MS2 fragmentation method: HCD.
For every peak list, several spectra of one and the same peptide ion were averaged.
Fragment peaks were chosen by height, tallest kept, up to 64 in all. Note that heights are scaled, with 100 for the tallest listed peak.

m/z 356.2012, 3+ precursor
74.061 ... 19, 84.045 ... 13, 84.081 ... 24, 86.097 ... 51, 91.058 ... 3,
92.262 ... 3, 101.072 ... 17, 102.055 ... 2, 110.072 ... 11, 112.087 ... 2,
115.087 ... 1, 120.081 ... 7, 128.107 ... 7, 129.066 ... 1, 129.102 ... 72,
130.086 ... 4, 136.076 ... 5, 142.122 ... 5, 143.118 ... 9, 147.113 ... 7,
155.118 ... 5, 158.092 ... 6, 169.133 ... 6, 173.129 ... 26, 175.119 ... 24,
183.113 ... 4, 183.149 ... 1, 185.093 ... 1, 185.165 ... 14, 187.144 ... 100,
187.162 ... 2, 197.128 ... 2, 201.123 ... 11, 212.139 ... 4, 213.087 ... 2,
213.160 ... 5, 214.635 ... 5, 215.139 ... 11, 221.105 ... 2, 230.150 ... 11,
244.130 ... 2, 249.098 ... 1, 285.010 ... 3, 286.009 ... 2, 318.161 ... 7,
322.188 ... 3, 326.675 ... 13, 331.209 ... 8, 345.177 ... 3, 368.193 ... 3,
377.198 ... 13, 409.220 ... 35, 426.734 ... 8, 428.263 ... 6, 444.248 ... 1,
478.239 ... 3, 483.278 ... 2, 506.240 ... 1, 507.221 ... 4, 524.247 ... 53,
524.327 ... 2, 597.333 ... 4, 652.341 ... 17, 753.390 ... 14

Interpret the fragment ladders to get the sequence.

The precursor appears at m/z 356.2012 with charge 3+; its neutral mass is 1065.582 Da.

y ions in order from the C-terminus, measured from water plus a proton (19.018):
y1 175.119: +156.101 = R
y2 322.188: +147.069 = F
y3 409.220: +87.032 = S
y4 524.247: +115.027 = a mass that would fit D
y5 652.341: +128.094 = K
y6 753.390: +101.049 = T
Delta (MH+ - last y): 313.20 = a stretch that the mass alone does not identify

Combined: [313.20]TK[115.027]SFR. These steps give only the mass of each gap.

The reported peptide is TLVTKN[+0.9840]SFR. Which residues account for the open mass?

TLV accounts for the 313.20 gap (calc. 313.200).
N[+0.9840] accounts for the 115.027 gap (calc. 115.027).
Whole peptide: calculated 1065.582 Da, measured 1065.582.

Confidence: 99%
Annotation: 175.12 y(1) +R | 322.19 y(2) +F | 409.22 y(3) +S | 524.25 y(4) +N[+0.9840] | 652.34 y(5) +K | 326.68 y(5)++ | 753.39 y(6) +T | 377.20 y(6)++ | 426.73 y(7)++ +V | 483.28 y(8)++ +L | 215.14 b(2) +TL | 158.09 y(1)-NH3 | 506.24 y(4)-H2O | 507.22 y(4)-NH3 | 318.16 y(5)-NH3++ | 368.19 y(6)-H2O++ | 197.13 b(2)-H2O | 74.06 a(1) | 187.14 a(2) | 173.13 VT-CO internal | 183.11 VT-H2O internal | 185.17 LV-CO internal | 201.12 VT internal | 212.14 TK-H2O internal | 213.16 LV internal | 230.15 TK internal | 244.13 KN[+0.9840] internal | 345.18 TKN[+0.9840] internal | 444.25 VTKN[+0.9840] internal | 84.08 Imm-K-NH3 | 86.10 Imm-L/I | 112.09 Imm-R-NH3 | 120.08 Imm-F